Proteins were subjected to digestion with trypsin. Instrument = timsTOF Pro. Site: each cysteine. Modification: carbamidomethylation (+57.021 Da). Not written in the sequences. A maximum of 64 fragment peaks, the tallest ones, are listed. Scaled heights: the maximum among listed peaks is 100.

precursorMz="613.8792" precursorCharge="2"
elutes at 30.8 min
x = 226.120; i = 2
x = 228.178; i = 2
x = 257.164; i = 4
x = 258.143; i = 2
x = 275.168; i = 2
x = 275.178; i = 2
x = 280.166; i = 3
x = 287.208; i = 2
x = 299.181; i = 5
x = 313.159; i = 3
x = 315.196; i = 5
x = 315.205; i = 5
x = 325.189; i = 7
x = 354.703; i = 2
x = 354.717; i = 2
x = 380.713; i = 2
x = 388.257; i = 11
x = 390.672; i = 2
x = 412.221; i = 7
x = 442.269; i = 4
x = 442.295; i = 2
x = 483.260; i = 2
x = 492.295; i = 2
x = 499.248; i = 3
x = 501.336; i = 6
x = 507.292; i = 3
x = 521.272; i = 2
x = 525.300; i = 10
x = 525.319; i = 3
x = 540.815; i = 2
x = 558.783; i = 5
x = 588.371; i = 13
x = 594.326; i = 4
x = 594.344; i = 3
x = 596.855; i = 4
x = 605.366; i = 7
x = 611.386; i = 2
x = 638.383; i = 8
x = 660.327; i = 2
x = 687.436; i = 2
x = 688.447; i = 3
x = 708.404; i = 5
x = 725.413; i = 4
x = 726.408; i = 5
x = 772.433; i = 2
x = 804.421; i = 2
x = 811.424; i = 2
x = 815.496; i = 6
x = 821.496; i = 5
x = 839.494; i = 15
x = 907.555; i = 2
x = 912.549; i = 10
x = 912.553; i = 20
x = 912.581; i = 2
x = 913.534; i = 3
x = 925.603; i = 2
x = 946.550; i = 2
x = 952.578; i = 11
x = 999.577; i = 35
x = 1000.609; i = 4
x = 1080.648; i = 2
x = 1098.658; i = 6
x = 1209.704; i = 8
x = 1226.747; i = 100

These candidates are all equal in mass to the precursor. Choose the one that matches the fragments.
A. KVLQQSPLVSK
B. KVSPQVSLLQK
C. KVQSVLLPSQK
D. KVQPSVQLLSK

It's B: KVSPQVSLLQK. Tally of matched b and y ions: 4 for A, 15 for B, 6 for C and 6 for D.

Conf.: confident, 99%
Assigned peaks:
ion	m/z
y2-NH3	258.14
y2	275.17
a3	287.21
b3	315.21
b7-H2O^2	354.70
y3	388.26
y4	501.34
internal-PQVSL	525.30
b10^2	540.82
y5	588.37
prec-NH3^2	605.37
internal-PQVSLL	638.38
y6	687.44
b7-H2O	708.40
b7	726.41
y7	815.50
b8-H2O	821.50
b8	839.49
y8	912.55
b9	952.58
y9	999.58
b10	1080.65
y10	1098.66
prec	1226.75